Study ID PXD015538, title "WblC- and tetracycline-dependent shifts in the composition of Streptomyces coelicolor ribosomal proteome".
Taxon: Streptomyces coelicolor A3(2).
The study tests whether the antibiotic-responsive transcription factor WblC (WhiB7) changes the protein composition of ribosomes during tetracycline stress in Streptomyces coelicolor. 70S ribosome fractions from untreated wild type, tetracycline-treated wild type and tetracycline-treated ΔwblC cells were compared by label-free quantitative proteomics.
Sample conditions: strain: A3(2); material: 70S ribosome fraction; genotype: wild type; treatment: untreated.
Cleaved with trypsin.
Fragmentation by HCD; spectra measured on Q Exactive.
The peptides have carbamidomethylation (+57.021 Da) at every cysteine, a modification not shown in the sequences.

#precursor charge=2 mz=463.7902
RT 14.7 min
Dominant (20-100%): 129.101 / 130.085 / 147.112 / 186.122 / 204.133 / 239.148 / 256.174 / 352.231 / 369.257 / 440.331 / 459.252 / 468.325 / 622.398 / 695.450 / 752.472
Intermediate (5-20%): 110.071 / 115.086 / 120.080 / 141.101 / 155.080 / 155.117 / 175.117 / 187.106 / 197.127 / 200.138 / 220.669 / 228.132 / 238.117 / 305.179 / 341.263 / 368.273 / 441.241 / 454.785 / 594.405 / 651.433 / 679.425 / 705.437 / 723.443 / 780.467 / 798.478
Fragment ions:
y1+ +K 147.112
y2+ +G 204.133
y3+ +T 305.179
y5+ +PG 459.252
b2+ +VR 256.174
b3+ +I 369.257
b4+ +V 468.325
b6+ +PG 622.398
b7+ +T 723.443
b8+ +G 780.467
y1-H2O+ 129.101
y1-NH3+ 130.085
y2-H2O+ 186.122
y2-NH3+ 187.106
y5-H2O+ 441.241
b2-NH3+ 239.148
b3-NH3+ 352.231
b7-H2O+ 705.437
a3+ 341.263
a4+ 440.331
a6+ 594.405
a7+ 695.450
a8+ 752.472
parent-H2O++ 454.785
int(PG) 155.080
int(VP) 197.127
Peptide matches:
  VRIVPGTGK 0.99
PTMs: none | Molecular formula: C41H75N13O11 | Calculated mass: 925.5709 Da | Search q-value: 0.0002 | From protein: Small ribosomal subunit protein uS9 (rpsI, Q53875) | Location: 58-66